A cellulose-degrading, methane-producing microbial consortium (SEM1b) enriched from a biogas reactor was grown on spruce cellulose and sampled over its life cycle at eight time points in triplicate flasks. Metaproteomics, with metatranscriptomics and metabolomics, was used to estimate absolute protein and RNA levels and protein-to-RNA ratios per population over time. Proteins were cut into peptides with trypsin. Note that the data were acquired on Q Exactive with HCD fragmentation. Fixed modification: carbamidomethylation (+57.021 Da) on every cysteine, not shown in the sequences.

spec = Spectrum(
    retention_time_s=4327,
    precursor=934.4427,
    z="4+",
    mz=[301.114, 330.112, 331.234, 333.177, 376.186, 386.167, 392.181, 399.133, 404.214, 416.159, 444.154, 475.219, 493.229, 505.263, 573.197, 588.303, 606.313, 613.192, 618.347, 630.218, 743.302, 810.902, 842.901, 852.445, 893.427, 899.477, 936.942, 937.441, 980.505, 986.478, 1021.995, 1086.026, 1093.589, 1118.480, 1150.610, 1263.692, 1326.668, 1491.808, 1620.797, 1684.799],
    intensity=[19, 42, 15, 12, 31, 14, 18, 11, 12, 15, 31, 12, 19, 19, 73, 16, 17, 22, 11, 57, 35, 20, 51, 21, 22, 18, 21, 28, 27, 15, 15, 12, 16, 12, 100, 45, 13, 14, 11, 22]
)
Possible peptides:
1. (pyro)-QAM(ox)NEGLFDIFIDAGAAVSTPTCGPCLGGHM(ox)GILAK (90%)
Modifications: cyclisation to pyroglutamate on the N-terminus, oxidation on M3 and oxidation on M31; Mass error: +4.5 ppm; Matched intensity: 61%; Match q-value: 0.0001; Protein match: 3-isopropylmalate dehydratase large subunit (leuC, A3DHI4); Protein positions: 338-373; Organism: Acetivibrio thermocellus
Fragment assignments: y3 331.234 | y9 899.477 | y13 1326.668 | y16 1684.799 | y16 2+ 842.901 | y17 2+ 893.427 | y18 2+ 936.942 | y19 2+ 986.478 | y20 2+ 1021.995 | y22 2+ 1086.026 | b3 330.112 | b4 444.154 | b5 573.197 | b6 630.218 | b7 743.302 | b10 1118.480 | y16-CH4SO 1620.797 | y16-CH4SO 2+ 810.902 | b6-NH3 613.192 | a4 416.159 | int NEG 301.114 | int LFD 376.186 | y18 2+ M+1 937.441
Further peaks fit a co-eluting peptide: TLYDLLGLQSFLTAGEK (2+), giving y3 333.177 | y4 404.214 | b4 493.229 | y5 505.263 | b5 606.313 | y6 618.347 | y8 852.445 | y9 980.505 | y10 1093.589 | y11 1150.610 | y12 1263.692 | y14 1491.808